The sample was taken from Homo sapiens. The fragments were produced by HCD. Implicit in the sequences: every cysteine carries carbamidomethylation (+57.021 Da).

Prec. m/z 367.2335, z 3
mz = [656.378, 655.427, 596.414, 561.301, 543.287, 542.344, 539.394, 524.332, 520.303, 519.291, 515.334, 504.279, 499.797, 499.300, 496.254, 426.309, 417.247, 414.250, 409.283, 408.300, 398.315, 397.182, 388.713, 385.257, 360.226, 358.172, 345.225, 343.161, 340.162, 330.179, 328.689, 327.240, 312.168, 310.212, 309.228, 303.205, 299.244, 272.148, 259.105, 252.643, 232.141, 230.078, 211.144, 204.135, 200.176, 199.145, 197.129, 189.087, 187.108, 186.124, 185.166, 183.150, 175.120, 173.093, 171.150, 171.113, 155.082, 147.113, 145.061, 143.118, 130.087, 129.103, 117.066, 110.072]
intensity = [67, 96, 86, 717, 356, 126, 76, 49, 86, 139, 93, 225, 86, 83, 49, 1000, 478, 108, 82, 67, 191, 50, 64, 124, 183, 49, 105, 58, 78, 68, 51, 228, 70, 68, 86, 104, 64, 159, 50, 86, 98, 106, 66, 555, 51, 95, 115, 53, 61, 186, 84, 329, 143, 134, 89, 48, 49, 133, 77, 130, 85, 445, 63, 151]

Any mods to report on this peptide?
No modifications to list.

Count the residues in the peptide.
Number of residues: 12.

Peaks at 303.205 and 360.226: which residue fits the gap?
For a gap of 57.021, the match is glycine (G), with residue mass 57.021.

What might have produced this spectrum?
{"KVVVLGSGGVGK": "secure"}

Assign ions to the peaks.
int(GS-CO) (117.07); y(1)-H2O (129.10); y(1)-NH3 (130.09); int(LG-CO) (143.12); int(GS) (145.06); y(1) (147.11); int(LG) (171.11); int(VV-CO) (171.15); y(2)-H2O (186.12); y(2)-NH3 (187.11); int(VV) (199.15); a(2) (200.18); y(2) (204.14); b(2)-NH3 (211.14); y(6)^2+ (252.64); int(GSGG) (259.11); y(7)-H2O^2+ (272.15); a(3) (299.24); y(3) (303.21); b(3)-H2O (309.23); b(3)-NH3 (310.21); b(3) (327.24); y(8)-H2O^2+ (328.69); y(4) (360.23); a(4) (398.32); b(4)-H2O (408.30); b(4)-NH3 (409.28); y(5) (417.25); b(4) (426.31); y(6) (504.28); b(5) (539.39); y(7)-H2O (543.29); y(7) (561.30); b(6) (596.41); y(8)-H2O (656.38)